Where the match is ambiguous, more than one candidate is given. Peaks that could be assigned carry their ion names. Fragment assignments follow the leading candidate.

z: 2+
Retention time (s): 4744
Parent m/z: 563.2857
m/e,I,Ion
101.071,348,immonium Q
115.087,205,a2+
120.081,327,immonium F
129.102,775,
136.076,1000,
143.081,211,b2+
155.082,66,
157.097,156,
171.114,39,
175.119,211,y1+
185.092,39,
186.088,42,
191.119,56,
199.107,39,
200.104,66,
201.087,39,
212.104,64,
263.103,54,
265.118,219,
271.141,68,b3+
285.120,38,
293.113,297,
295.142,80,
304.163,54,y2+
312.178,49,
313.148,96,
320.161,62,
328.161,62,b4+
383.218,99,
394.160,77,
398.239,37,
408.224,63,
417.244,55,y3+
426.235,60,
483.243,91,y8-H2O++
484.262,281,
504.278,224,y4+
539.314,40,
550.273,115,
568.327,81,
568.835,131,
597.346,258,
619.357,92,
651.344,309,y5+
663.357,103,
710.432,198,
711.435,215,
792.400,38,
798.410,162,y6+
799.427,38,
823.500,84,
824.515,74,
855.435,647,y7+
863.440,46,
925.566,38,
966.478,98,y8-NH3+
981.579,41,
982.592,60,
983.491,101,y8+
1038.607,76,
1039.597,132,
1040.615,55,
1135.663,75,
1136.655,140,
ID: AAQGFFSIER 99%
PTMs: none | Precursor mass error: -4.1 ppm | Intensity explained: 35% | Cleavages seen: 8 of 9 | Order taken from the database: none
Another precursor seems to contribute: GVYETPGGTILLTAHR (3+, m/z 562.30): b2+ 157.097, y2+ 312.178, b3+ 320.161, y3+ 383.218, y4+ 484.262, y5+ 597.346, y6+ 710.432, y9+ 981.579, y10+ 1038.607, y11+ 1135.663

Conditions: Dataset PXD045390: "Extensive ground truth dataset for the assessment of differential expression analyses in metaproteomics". The digesting enzyme was trypsin. The peptide ions were fragmented by HCD; the mass spectrometer was Orbitrap Exploris 480.